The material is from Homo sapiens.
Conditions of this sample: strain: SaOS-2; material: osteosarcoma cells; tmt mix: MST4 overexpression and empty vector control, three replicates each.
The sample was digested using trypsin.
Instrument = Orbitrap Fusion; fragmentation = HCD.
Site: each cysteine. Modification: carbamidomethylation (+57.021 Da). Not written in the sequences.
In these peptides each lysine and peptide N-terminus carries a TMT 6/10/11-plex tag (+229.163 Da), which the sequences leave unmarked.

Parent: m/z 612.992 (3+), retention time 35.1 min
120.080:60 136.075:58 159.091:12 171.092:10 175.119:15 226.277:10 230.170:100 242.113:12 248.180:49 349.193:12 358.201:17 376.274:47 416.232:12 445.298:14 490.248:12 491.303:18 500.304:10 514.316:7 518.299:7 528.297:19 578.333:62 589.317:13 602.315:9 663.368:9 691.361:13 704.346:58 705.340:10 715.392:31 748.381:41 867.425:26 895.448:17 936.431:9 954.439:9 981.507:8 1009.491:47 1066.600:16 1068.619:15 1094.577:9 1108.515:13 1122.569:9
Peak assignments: 376.27 (y1), 491.30 (y2), 578.33 (y3), 715.39 (y4), 358.20 (y4^2), 528.30 (b4), 691.36 (b5), 748.38 (b6), 895.45 (b7), 1009.49 (b8), 1122.57 (b9), 349.19 (y4-H2O^2), 500.30 (a4), 663.37 (a5), 1094.58 (a9), 242.11 (internal PSG), 120.08 (immonium F), 136.08 (immonium Y), 230.17 (intact tag)
Match: GPSGYGFNLHSDK
How sure: very high, 99%
Next best: none close
Modified residues: only the fixed ones; Formula: C77[13C]8H127N19[15N]2O24; Protein: Na(+)/H(+) exchange regulatory cofactor NHE-RF1 (NHERF1, O14745); Measured neutral mass: 1835.954 Da; Order not fixed by the main ion series: G1-G4